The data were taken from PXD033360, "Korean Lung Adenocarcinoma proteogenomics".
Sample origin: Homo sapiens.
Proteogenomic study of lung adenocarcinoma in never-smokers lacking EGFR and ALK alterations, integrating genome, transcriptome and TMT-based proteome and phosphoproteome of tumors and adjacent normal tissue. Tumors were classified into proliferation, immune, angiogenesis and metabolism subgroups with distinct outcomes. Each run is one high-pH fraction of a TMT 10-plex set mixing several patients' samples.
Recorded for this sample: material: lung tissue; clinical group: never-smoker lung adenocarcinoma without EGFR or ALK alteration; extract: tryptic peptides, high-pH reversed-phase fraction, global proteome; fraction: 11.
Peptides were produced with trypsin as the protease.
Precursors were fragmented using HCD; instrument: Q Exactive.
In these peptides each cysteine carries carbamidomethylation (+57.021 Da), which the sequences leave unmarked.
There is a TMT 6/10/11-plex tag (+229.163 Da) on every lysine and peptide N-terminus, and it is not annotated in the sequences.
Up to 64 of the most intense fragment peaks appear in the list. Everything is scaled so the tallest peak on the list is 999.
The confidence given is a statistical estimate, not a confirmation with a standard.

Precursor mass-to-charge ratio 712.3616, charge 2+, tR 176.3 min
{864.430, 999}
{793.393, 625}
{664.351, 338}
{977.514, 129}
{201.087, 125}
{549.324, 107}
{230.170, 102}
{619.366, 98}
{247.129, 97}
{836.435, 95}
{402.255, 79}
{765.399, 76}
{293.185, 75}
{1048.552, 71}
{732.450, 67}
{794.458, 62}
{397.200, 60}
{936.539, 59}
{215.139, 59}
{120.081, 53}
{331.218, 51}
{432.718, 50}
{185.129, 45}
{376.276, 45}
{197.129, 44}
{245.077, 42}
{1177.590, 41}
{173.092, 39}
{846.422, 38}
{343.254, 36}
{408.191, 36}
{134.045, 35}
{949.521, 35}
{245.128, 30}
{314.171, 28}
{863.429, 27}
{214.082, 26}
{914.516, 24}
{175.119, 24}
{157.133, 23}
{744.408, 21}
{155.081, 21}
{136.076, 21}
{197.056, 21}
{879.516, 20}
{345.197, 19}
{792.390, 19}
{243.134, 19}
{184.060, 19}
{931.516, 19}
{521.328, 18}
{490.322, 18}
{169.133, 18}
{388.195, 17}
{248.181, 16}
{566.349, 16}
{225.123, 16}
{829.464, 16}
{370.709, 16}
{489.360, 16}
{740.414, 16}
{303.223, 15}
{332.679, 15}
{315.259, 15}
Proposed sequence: TAFDEAIAELD
Est. probability: 99%
Other possibilities: -
Modifications: only the fixed ones
Share of listed intensity explained: 75%
Backbone bonds with an ion: 10 of 10
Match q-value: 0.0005
Neutral mass: 1422.709 Da
Termini: one end was not made by the enzyme
Residues the ladder does not order: none
Peaks accounted for: y1 +D (134.045), y2 +L (247.129), b1 +T (331.218), b2 +A (402.255), b3 +F (549.324), b4 +D (664.351), b5 +E (793.393), b6 +A (864.430), b7 +I (977.514), b8 +A (1048.552), b9 +E (1177.590), b6-H2O (846.422), a1 (303.223), a3 (521.328), a5 (765.399), a6 (836.435), a7 (949.521), AI-CO internal (157.133), EA-CO internal (173.092), AI internal (185.129), EA internal (201.087), EL-CO internal (215.139), EL-H2O internal (225.123), EL internal (243.134), DE internal (245.077), EAI internal (314.171), Imm-F (120.081), whole tag (230.170)